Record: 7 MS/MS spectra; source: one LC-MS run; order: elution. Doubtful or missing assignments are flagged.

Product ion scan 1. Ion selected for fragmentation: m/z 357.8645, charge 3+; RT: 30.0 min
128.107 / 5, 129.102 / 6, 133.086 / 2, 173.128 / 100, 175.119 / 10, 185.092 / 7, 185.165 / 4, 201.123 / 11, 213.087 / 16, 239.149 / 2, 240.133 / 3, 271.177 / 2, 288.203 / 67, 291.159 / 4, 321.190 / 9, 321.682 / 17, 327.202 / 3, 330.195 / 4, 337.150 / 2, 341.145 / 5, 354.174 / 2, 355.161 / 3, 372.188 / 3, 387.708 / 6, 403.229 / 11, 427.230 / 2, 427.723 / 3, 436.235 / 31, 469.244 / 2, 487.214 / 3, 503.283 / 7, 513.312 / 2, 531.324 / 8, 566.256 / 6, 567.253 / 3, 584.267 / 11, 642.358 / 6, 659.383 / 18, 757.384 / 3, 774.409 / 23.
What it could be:
* SLPDQKDLR (high, 99%)
Bond coverage: 7 of 8 | Taxon: Homo sapiens
Peak identities:
128.107 / 5 <?>, 129.102 / 6 <?>, 133.086 / 2 <?>, 173.128 / 100 <a2>, 175.119 / 10 <y1>, 185.092 / 7 <int. PD-CO>, 185.165 / 4 <?>, 201.123 / 11 <b2>, 213.087 / 16 <int. PD>, 239.149 / 2 <?>, 240.133 / 3 <?>, 271.177 / 2 <y2-NH3>, 288.203 / 67 <y2>, 291.159 / 4 <y7+++>, 321.190 / 9 <y5-H2O++>, 321.682 / 17 <y5-NH3++>, 327.202 / 3 <?>, 330.195 / 4 <y5++>, 337.150 / 2 <?>, 341.145 / 5 <int. PDQ>, 354.174 / 2 <?>, 355.161 / 3 <?>, 372.188 / 3 <int. DQK>, 387.708 / 6 <y6++>, 403.229 / 11 <y3>, 427.230 / 2 <y7-H2O++>, 427.723 / 3 <y7-NH3++>, 436.235 / 31 <y7++>, 469.244 / 2 <?>, 487.214 / 3 <int. DQKD>, 503.283 / 7 <?>, 513.312 / 2 <y4-H2O>, 531.324 / 8 <y4>, 566.256 / 6 <?>, 567.253 / 3 <?>, 584.267 / 11 <int. PDQKD>, 642.358 / 6 <y5-NH3>, 659.383 / 18 <y5>, 757.384 / 3 <y6-NH3>, 774.409 / 23 <y6>.

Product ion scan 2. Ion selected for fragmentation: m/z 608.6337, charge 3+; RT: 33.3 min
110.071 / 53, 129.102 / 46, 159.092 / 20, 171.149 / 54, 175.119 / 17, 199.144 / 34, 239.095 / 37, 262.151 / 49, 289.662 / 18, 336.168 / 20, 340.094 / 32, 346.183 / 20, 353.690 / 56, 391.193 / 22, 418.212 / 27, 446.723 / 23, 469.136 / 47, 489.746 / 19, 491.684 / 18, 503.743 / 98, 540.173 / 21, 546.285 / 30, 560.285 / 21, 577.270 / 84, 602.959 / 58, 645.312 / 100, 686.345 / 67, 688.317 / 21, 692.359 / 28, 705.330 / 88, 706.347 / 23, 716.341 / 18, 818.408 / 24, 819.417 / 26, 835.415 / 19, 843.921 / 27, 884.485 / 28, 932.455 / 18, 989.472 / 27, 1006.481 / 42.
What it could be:
* FMKAVQ[+0.9840]EGNIQWESR (medium, 80%)
* FMKAVQEGNIQWESR selected as M+1 (very low, 10%)
Deamidation and a 13C precursor both add about 1 Da.
Taxon: Homo sapiens
Peak identities, assuming the first:
110.071 / 53 <?>, 129.102 / 46 <?>, 159.092 / 20 <immonium W>, 171.149 / 54 <?>, 175.119 / 17 <y1>, 199.144 / 34 <?>, 239.095 / 37 <?>, 262.151 / 49 <y2>, 289.662 / 18 <?>, 336.168 / 20 <?>, 340.094 / 32 <?>, 346.183 / 20 <?>, 353.690 / 56 <?>, 391.193 / 22 <y3>, 418.212 / 27 <b7++>, 446.723 / 23 <b8++>, 469.136 / 47 <?>, 489.746 / 19 <?>, 491.684 / 18 <?>, 503.743 / 98 <b9++>, 540.173 / 21 <?>, 546.285 / 30 <?>, 560.285 / 21 <b10++>, 577.270 / 84 <y4>, 602.959 / 58 <precursor-NH3+++>, 645.312 / 100 <?>, 686.345 / 67 <?>, 688.317 / 21 <y5-NH3>, 692.359 / 28 <?>, 705.330 / 88 <y5>, 706.347 / 23 <b6>, 716.341 / 18 <?>, 818.408 / 24 <y6>, 819.417 / 26 <?>, 835.415 / 19 <b7>, 843.921 / 27 <?>, 884.485 / 28 <?>, 932.455 / 18 <y7>, 989.472 / 27 <y8>, 1006.481 / 42 <b9>.

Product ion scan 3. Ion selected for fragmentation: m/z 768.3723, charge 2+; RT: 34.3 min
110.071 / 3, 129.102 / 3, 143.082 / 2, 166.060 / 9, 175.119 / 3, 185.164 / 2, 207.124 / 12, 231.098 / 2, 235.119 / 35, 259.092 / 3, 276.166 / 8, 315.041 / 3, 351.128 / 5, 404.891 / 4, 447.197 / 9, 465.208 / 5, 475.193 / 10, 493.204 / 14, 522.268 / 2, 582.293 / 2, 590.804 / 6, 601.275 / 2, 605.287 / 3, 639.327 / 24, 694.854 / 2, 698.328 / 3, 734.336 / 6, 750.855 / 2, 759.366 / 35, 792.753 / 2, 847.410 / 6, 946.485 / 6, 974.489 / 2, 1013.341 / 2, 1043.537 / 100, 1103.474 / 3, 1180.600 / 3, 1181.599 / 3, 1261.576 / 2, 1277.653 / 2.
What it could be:
* EEPHPVLEAEETR (high, 99%)
Bond coverage: 9 of 12 | Taxon: Homo sapiens
Peak identities:
110.071 / 3 <immonium H>, 129.102 / 3 <?>, 143.082 / 2 <?>, 166.060 / 9 <?>, 175.119 / 3 <y1>, 185.164 / 2 <?>, 207.124 / 12 <int. PH-CO>, 231.098 / 2 <a2>, 235.119 / 35 <int. PH>, 259.092 / 3 <b2>, 276.166 / 8 <y2>, 315.041 / 3 <?>, 351.128 / 5 <?>, 404.891 / 4 <?>, 447.197 / 9 <?>, 465.208 / 5 <a4>, 475.193 / 10 <b4-H2O>, 493.204 / 14 <b4>, 522.268 / 2 <y9++>, 582.293 / 2 <y10-NH3++>, 590.804 / 6 <y10++>, 601.275 / 2 <?>, 605.287 / 3 <y5>, 639.327 / 24 <y11++>, 694.854 / 2 <y12-H2O++>, 698.328 / 3 <?>, 734.336 / 6 <y6>, 750.855 / 2 <?>, 759.366 / 35 <precursor-H2O++>, 792.753 / 2 <?>, 847.410 / 6 <y7>, 946.485 / 6 <y8>, 974.489 / 2 <?>, 1013.341 / 2 <?>, 1043.537 / 100 <y9>, 1103.474 / 3 <?>, 1180.600 / 3 <y10>, 1181.599 / 3 <y10 iso1>, 1261.576 / 2 <?>, 1277.653 / 2 <y11>.

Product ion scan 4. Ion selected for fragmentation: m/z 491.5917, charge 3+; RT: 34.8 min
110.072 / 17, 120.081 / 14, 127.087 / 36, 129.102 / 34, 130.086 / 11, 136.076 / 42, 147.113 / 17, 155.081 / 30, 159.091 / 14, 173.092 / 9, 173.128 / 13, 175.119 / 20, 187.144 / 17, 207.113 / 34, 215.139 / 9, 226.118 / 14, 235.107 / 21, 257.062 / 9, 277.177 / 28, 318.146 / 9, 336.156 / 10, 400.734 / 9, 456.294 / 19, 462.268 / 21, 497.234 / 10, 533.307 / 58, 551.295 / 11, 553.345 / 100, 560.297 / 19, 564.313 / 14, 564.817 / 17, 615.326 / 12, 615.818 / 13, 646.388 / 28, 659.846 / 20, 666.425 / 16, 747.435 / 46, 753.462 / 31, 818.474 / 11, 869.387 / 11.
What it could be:
* GPAQGDGHSLPPIAR (high, 99%)
Bond coverage: 8 of 14 | Taxon: Homo sapiens
Peak identities:
110.072 / 17 <immonium H>, 120.081 / 14 <?>, 127.087 / 36 <a2>, 129.102 / 34 <?>, 130.086 / 11 <?>, 136.076 / 42 <?>, 147.113 / 17 <?>, 155.081 / 30 <b2>, 159.091 / 14 <?>, 173.092 / 9 <?>, 173.128 / 13 <?>, 175.119 / 20 <y1>, 187.144 / 17 <?>, 207.113 / 34 <?>, 215.139 / 9 <?>, 226.118 / 14 <b3>, 235.107 / 21 <?>, 257.062 / 9 <?>, 277.177 / 28 <y5++>, 318.146 / 9 <?>, 336.156 / 10 <?>, 400.734 / 9 <?>, 456.294 / 19 <y4>, 462.268 / 21 <?>, 497.234 / 10 <?>, 533.307 / 58 <?>, 551.295 / 11 <y11-H2O++>, 553.345 / 100 <y5>, 560.297 / 19 <y11++>, 564.313 / 14 <?>, 564.817 / 17 <?>, 615.326 / 12 <y12-H2O++>, 615.818 / 13 <y12-NH3++>, 646.388 / 28 <?>, 659.846 / 20 <y13++>, 666.425 / 16 <y6>, 747.435 / 46 <?>, 753.462 / 31 <y7>, 818.474 / 11 <?>, 869.387 / 11 <?>.

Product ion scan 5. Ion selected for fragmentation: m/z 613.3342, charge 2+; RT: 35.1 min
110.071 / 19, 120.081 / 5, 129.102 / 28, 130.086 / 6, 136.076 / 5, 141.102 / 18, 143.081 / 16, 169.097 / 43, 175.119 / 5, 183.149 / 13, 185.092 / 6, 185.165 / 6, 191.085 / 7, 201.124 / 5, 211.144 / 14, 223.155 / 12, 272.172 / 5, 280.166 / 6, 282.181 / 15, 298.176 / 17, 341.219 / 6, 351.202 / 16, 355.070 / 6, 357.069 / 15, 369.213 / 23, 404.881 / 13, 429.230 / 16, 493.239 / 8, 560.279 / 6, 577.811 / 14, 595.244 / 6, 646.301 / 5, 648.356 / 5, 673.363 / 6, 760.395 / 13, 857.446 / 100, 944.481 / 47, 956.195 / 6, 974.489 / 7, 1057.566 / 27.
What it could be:
* APLSPSLNSRPS (fairly high, 90%)
Bond coverage: 7 of 11 | Taxon: Homo sapiens
Peak identities:
110.071 / 19 <?>, 120.081 / 5 <?>, 129.102 / 28 <?>, 130.086 / 6 <?>, 136.076 / 5 <?>, 141.102 / 18 <a2>, 143.081 / 16 <?>, 169.097 / 43 <b2>, 175.119 / 5 <?>, 183.149 / 13 <int. PL-CO>, 185.092 / 6 <y2-H2O>, 185.165 / 6 <?>, 191.085 / 7 <?>, 201.124 / 5 <int. LS>, 211.144 / 14 <int. PL>, 223.155 / 12 <?>, 272.172 / 5 <?>, 280.166 / 6 <int. PLS-H2O>, 282.181 / 15 <b3>, 298.176 / 17 <int. PLS>, 341.219 / 6 <a4>, 351.202 / 16 <b4-H2O>, 355.070 / 6 <?>, 357.069 / 15 <?>, 369.213 / 23 <b4>, 404.881 / 13 <?>, 429.230 / 16 <y8++>, 493.239 / 8 <?>, 560.279 / 6 <y5>, 577.811 / 14 <y11++>, 595.244 / 6 <?>, 646.301 / 5 <?>, 648.356 / 5 <?>, 673.363 / 6 <y6>, 760.395 / 13 <y7>, 857.446 / 100 <y8>, 944.481 / 47 <y9>, 956.195 / 6 <?>, 974.489 / 7 <?>, 1057.566 / 27 <y10>.

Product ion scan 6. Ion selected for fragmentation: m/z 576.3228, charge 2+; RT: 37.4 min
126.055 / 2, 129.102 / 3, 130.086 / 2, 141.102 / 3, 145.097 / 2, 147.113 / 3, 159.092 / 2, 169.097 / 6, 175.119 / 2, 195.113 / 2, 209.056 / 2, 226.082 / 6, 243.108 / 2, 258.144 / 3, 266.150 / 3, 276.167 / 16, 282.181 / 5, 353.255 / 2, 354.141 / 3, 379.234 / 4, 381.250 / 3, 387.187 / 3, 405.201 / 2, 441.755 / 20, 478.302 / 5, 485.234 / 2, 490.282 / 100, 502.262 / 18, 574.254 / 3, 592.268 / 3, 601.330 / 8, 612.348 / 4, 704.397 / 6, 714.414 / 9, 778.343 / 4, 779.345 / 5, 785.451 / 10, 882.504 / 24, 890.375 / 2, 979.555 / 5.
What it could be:
* ATPPALVPETR (high, 99%)
Bond coverage: 8 of 10 | Taxon: Homo sapiens
Peak identities:
126.055 / 2 <?>, 129.102 / 3 <?>, 130.086 / 2 <?>, 141.102 / 3 <int. PA-CO>, 145.097 / 2 <a2>, 147.113 / 3 <?>, 159.092 / 2 <?>, 169.097 / 6 <int. PA>, 175.119 / 2 <y1>, 195.113 / 2 <int. PP>, 209.056 / 2 <?>, 226.082 / 6 <?>, 243.108 / 2 <?>, 258.144 / 3 <?>, 266.150 / 3 <int. PPA>, 276.167 / 16 <y2>, 282.181 / 5 <int. PAL>, 353.255 / 2 <?>, 354.141 / 3 <?>, 379.234 / 4 <int. PPAL>, 381.250 / 3 <int. PALV>, 387.187 / 3 <?>, 405.201 / 2 <?>, 441.755 / 20 <y8++>, 478.302 / 5 <int. PPALV>, 485.234 / 2 <y4-NH3>, 490.282 / 100 <y9++>, 502.262 / 18 <y4>, 574.254 / 3 <?>, 592.268 / 3 <?>, 601.330 / 8 <y5>, 612.348 / 4 <?>, 704.397 / 6 <?>, 714.414 / 9 <y6>, 778.343 / 4 <?>, 779.345 / 5 <?>, 785.451 / 10 <y7>, 882.504 / 24 <y8>, 890.375 / 2 <?>, 979.555 / 5 <y9>.

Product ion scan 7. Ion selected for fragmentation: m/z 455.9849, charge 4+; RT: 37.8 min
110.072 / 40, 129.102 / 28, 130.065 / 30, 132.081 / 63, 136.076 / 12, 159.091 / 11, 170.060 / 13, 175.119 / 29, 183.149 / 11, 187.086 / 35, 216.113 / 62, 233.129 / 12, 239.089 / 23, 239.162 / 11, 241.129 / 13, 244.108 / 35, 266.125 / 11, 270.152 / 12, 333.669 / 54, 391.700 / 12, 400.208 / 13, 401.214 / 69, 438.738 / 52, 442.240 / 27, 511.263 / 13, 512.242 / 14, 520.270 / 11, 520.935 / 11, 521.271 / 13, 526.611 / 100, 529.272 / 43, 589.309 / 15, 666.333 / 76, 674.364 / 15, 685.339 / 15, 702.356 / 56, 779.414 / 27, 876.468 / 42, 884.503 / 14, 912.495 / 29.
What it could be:
* GWTRPSPYPLHQPER (high, 99%)
Bond coverage: 9 of 14 | Taxon: Homo sapiens
Peak identities:
110.072 / 40 <immonium H>, 129.102 / 28 <?>, 130.065 / 30 <?>, 132.081 / 63 <?>, 136.076 / 12 <immonium Y>, 159.091 / 11 <immonium W>, 170.060 / 13 <?>, 175.119 / 29 <y1>, 183.149 / 11 <?>, 187.086 / 35 <?>, 216.113 / 62 <a2>, 233.129 / 12 <?>, 239.089 / 23 <?>, 239.162 / 11 <?>, 241.129 / 13 <?>, 244.108 / 35 <b2>, 266.125 / 11 <int. HQ>, 270.152 / 12 <?>, 333.669 / 54 <y5++>, 391.700 / 12 <b7++>, 400.208 / 13 <?>, 401.214 / 69 <y3>, 438.738 / 52 <y7++>, 442.240 / 27 <int. TRPS>, 511.263 / 13 <y4-H2O>, 512.242 / 14 <y4-NH3>, 520.270 / 11 <y8++>, 520.935 / 11 <?>, 521.271 / 13 <?>, 526.611 / 100 <y13+++>, 529.272 / 43 <y4>, 589.309 / 15 <?>, 666.333 / 76 <y5>, 674.364 / 15 <?>, 685.339 / 15 <b6>, 702.356 / 56 <int. PLHQPE>, 779.414 / 27 <y6>, 876.468 / 42 <y7>, 884.503 / 14 <?>, 912.495 / 29 <?>.

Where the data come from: The material is from Homo sapiens. Peptide fragmentation: HCD.